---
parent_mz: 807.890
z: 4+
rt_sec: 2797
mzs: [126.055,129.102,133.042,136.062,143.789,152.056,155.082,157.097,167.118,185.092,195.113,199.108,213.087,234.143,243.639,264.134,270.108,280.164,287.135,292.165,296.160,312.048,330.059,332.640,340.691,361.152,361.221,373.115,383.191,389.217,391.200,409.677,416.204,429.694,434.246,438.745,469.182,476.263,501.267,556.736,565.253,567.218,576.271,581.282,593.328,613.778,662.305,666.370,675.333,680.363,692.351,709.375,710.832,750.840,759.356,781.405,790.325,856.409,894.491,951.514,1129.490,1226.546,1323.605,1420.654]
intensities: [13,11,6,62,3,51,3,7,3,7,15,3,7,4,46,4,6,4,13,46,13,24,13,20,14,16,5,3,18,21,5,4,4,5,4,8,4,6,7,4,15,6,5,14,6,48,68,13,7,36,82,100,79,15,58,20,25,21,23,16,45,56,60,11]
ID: SPPTPTVTLGPDC[+57.0215]PPPPPPPPPNNNNNNNSK, probability 0.99
Mods: carbamidomethylation on C13
Formula: C139H214N40O47S
Explained intensity: 58%
Cleavages seen: 17 of 30
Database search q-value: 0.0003
From protein: Isoform 4 of Retrotransposon-derived protein PEG10 (PEG10, Q86TG7-4)
Location: 35-65
Measured neutral mass: 3227.531 Da
Peak annotations:
129.10	y1-H2O
133.04	imm. C(cam)
155.08	GP internal
157.10	a2
167.12	PP-CO internal
185.09	b2
195.11	PP internal
199.11	PT internal
213.09	PD internal
234.14	y2
264.13	b3-H2O
270.11	GPD internal
292.17	PPP internal
296.16	PPT internal
373.12	PDC[+57.0215] internal
383.19	b4
389.22	PPPP internal
556.74	y10-NH3++
565.25	y10++
567.22	PDC[+57.0215]PP internal
576.27	y5
581.28	b6
593.33	PPTPTV internal
613.78	y11++
662.31	y12++
680.36	b7
710.83	y13++
750.84	y14-NH3++
759.36	y14++
781.41	b8
856.41	y16++
894.49	b9
951.51	b10
1129.49	y10
1226.55	y11
1323.61	b13
1420.65	b14

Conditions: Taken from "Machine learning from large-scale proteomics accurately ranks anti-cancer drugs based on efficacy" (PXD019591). organism=Homo sapiens. Conditions of this sample: material: cancer cell line. The proteins underwent trypsin digestion. MS used: Q Exactive Plus.